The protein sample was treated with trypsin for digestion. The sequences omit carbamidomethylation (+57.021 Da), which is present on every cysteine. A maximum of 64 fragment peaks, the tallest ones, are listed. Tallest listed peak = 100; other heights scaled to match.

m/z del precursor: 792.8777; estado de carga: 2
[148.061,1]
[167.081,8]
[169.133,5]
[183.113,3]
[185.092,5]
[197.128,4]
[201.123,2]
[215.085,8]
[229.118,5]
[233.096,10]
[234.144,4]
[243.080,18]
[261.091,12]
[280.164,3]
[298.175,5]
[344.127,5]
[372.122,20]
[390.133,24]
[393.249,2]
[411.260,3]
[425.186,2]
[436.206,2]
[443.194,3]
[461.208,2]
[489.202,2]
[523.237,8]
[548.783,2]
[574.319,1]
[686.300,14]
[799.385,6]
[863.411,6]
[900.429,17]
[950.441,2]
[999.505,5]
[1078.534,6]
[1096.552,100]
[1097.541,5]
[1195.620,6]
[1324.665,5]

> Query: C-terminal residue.
Lysine, symbol K.

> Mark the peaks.
y2 +SK = 234.144 | y4 +SD = 436.206 | y5 +S = 523.237 | y6 +Y = 686.300 | y7 +I = 799.385 | y8 +T = 900.429 | y9 +V = 999.505 | y10 +P = 1096.552 | y10++ = 548.783 | y11 +V = 1195.620 | y12 +E = 1324.665 | b2 +EM = 261.091 | b3 +E = 390.133 | b4 +V = 489.202 | y10-H2O = 1078.534 | b2-H2O = 243.080 | b3-H2O = 372.122 | a2 = 233.096 | a4 = 461.208 | VP-CO internal = 169.133 | VT-H2O internal = 183.113 | VP internal = 197.128 | VT internal = 201.123 | EV internal = 229.118 | PVT-H2O internal = 280.164 | PVT internal = 298.175 | PVTI internal = 411.260

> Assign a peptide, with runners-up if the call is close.
EMEVPVTIYSSDSK (99%)

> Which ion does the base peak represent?
The annotation at m/z 1096.552 is y10, which stands for the last 10 residues (PVTIYSSDSK), charge 1+.

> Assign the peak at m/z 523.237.
The ion at m/z 523.237 is y5, corresponding to the last 5 residues (SSDSK), charge 1+.

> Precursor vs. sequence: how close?
The error is +1.2 ppm, given a calculated m/z of 792.8767.

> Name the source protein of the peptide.
D-arabinitol 2-dehydrogenase (SMACR_06320, A0A8S8ZYX7), residues 50 to 63.